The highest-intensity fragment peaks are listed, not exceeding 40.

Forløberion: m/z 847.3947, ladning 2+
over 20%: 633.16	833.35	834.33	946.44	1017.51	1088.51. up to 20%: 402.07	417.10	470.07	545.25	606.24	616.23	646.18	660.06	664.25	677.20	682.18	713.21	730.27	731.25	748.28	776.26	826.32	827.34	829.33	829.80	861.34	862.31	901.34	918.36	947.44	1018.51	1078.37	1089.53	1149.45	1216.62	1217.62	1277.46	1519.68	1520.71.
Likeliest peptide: MTNMQAALGC(cam)AQLER
Confidence in the match: high, 99%
Competing matches: none in contention
Modified residues: carbamidomethylation on C10 | Calculated mass: 1692.7746 Da | Precursor mass error: +0.2 ppm | Intensity explained: 76% | Cleavages seen: 10 of 14 | Residues whose order the peaks leave open: M1-M4, L13-E14
Assigned peaks: y4 (545.25), b5 (606.24), y5 (616.23), b6-NH3 (660.06), b6 (677.20), b7-H2O (730.27), b7-NH3 (731.25), b7 (748.28), y6 (776.26), y7 (833.35), y7 iso1 (834.33), b8 (861.34), b8 iso1 (862.31), b9-NH3 (901.34), b9 (918.36), y8 (946.44), y8 iso1 (947.44), y9 (1017.51), y9 iso1 (1018.51), b10 (1078.37), y10 (1088.51), y10 iso1 (1089.53), b11 (1149.45), y11 (1216.62), y11 iso1 (1217.62), b12 (1277.46), b14 (1519.68)

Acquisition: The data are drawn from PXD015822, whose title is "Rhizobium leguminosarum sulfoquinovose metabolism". The biological source of the sample is Rhizobium cf. leguminosarum. The proteins were cleaved with trypsin. Run on LTQ Orbitrap Elite, fragmented with CID. The fragment scans are low resolution (about ±0.5 m/z).